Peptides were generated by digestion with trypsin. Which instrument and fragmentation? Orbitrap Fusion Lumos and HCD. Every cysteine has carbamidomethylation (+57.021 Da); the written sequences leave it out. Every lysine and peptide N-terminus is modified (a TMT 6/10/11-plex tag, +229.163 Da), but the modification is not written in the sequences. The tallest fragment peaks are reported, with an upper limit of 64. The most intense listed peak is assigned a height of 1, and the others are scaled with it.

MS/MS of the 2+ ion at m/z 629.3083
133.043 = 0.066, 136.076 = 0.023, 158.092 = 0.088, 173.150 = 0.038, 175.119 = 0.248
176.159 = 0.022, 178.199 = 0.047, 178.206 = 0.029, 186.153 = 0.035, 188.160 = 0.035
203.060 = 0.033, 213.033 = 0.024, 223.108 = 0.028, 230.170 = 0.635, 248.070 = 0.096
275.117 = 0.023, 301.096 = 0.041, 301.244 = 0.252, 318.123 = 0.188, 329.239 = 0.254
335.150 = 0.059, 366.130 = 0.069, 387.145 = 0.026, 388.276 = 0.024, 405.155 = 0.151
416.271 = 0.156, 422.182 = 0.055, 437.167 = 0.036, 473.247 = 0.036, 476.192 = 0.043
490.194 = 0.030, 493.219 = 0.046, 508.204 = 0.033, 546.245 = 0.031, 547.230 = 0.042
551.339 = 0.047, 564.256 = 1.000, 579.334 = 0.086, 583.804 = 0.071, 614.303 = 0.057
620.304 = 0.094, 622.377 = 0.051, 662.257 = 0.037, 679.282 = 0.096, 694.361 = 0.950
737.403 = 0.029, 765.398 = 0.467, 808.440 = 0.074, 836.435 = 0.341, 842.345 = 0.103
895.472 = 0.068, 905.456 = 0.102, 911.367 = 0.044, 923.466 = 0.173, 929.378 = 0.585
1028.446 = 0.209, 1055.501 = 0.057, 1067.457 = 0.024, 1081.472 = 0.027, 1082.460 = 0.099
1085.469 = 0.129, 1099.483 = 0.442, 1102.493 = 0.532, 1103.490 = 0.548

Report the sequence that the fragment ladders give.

The precursor has m/z 629.3083 and charge 2+, which gives a neutral mass of 1256.602 Da.

y ions: C-terminus first, starting mass water plus a proton (19.018):
y1 175.119: +156.101 = R
y2 335.150: +160.031 = C(+57.02)
y3 422.182: +87.032 = S
y4 493.219: +71.037 = A
y5 564.256: +71.037 = A
y6 679.282: +115.026 = D
y7 842.345: +163.063 = Y
y8 929.378: +87.033 = S
The whole peptide (MH+) lies 328.23 above the last y ion, matching V with the terminal +229.16

b fragments, read from the N-terminus, starting with one proton (1.007):
b1 329.239: +328.232 = V with the terminal +229.16
b2 416.271: +87.032 = S
b3 579.334: +163.063 = Y
b4 694.361: +115.027 = D
b5 765.398: +71.037 = A
b6 836.435: +71.037 = A
b7 923.466: +87.031 = S
Last b -> MH+ - H2O (whole peptide): 316.13 = a gap that fits C(+57.02) + R (order open)

The match is the peptide VSYDAASCR. Its calculated mass is 1256.602 Da.

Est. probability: 99%
Assigned peaks: {"175.119": "y1", "335.150": "y2", "422.182": "y3", "493.219": "y4", "564.256": "y5", "679.282": "y6", "842.345": "y7", "929.378": "y8", "329.239": "b1", "416.271": "b2", "579.334": "b3", "694.361": "b4", "765.398": "b5", "836.435": "b6", "923.466": "b7", "158.092": "y1-NH3", "318.123": "y2-NH3", "405.155": "y3-NH3", "476.192": "y4-NH3", "546.245": "y5-H2O", "547.230": "y5-NH3", "662.257": "y6-NH3", "911.367": "y8-H2O", "905.456": "b7-H2O", "301.244": "a1", "388.276": "a2", "551.339": "a3", "737.403": "a5", "808.440": "a6", "895.472": "a7", "620.304": "p-H2O²⁺", "248.070": "int SC", "366.130": "int SYD", "437.167": "int SYDA", "133.043": "C(cam) immonium", "136.076": "Y immonium", "230.170": "tag ion"}